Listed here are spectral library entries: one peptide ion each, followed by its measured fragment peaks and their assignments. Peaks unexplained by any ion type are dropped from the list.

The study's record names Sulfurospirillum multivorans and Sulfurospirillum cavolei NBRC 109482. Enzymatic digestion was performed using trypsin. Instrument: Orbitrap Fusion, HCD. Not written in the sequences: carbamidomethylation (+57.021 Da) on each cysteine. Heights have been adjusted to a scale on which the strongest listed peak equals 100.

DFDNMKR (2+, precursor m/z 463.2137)
120.081 29 F immonium
175.119 30 y(1)
235.108 100 a(2)
263.102 14 b(2)
274.652 5 y(4)++
303.214 9 y(2)
332.166 12 y(5)++
405.700 17 y(6)++
434.254 11 y(3)
531.271 10 y(4)-NH3
548.298 30 y(4)
646.297 17 y(5)-NH3
663.325 72 y(5)
Conf.: near certain, 99%

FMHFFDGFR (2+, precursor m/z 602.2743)
104.053 6 M immonium
110.071 75 H immonium
120.081 90 F immonium
175.119 27 y(1)
251.121 18 a(2)
257.140 15 int(HF-CO)
269.106 8 int(MH)
285.134 32 int(HF)
379.208 46 y(3)
398.164 13 b(3)-H2O
416.175 39 b(3)
454.214 5 y(7)-H2O++
463.219 84 y(7)++
494.235 9 y(4)
528.739 10 y(8)++
547.230 7 int(HFFD)
641.304 50 y(5)
788.373 100 y(6)
925.432 36 y(7)
1056.476 6 y(8)
Conf.: near certain, 99%

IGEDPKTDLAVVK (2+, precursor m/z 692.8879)
129.102 100 y(1)-H2O
130.086 41 y(1)-NH3
147.113 66 y(1)
171.113 21 b(2)
246.181 52 y(2)
300.155 18 b(3)
302.098 16 int(GED)
415.183 51 b(4)
485.801 66 y(9)++
529.372 19 y(5)
626.352 20 int(PKTDLA)
636.347 48 y(12)++
745.447 21 y(7)
970.595 75 y(9)
1040.527 50 b(10)
1139.595 46 b(11)
Conf.: near certain, 99%